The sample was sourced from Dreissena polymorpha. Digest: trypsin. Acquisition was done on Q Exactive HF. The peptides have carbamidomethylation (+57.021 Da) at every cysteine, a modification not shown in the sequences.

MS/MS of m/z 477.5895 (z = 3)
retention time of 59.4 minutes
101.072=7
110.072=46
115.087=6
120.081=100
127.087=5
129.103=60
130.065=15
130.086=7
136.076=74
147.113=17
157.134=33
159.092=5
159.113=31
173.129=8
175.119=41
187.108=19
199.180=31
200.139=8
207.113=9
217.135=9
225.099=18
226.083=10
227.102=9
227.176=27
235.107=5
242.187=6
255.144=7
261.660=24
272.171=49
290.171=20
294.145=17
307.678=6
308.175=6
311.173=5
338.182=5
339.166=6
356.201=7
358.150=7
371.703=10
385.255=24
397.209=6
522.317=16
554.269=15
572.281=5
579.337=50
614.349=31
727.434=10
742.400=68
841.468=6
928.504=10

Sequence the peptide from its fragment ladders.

The precursor appears at m/z 477.5895 with charge 3+; its neutral mass is 1429.747 Da.

y ions read from the C-terminal end; the starting point is water plus a proton (19.018):
y1 175.119: +156.101 = R
y2 272.171: +97.052 = P
y3 385.255: +113.084 = L/I
y4 522.317: +137.062 = H
y5 579.337: +57.020 = G
y6 742.400: +163.063 = Y
y7 841.468: +99.068 = V
y8 928.504: +87.036 = S
Difference between MH+ and the last y ion: 502.25 = a gap, left open

Sequence with mass gaps: {502.25}SVYGHLPR. L is written for L/I.

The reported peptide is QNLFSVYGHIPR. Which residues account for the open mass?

502.25: QNLF, 502.254 by calculation
Its calculated mass is 1429.747 Da, and the precursor gives 1429.747.

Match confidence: high
Ion assignments:
m/z 175.12: y1
m/z 272.17: y2
m/z 385.26: y3
m/z 522.32: y4
m/z 261.66: y4 2+
m/z 579.34: y5
m/z 290.17: y5 2+
m/z 742.40: y6
m/z 371.70: y6 2+
m/z 841.47: y7
m/z 928.50: y8
m/z 255.14: y2-NH3
m/z 225.10: b2-H2O
m/z 226.08: b2-NH3
m/z 338.18: b3-H2O
m/z 339.17: b3-NH3
m/z 572.28: b5-H2O
m/z 101.07: a1
m/z 159.11: internal SV-CO
m/z 187.11: internal SV
m/z 207.11: internal FS-CO
m/z 235.11: internal FS
m/z 358.15: internal YGH
m/z 110.07: imm. H
m/z 120.08: imm. F
m/z 136.08: imm. Y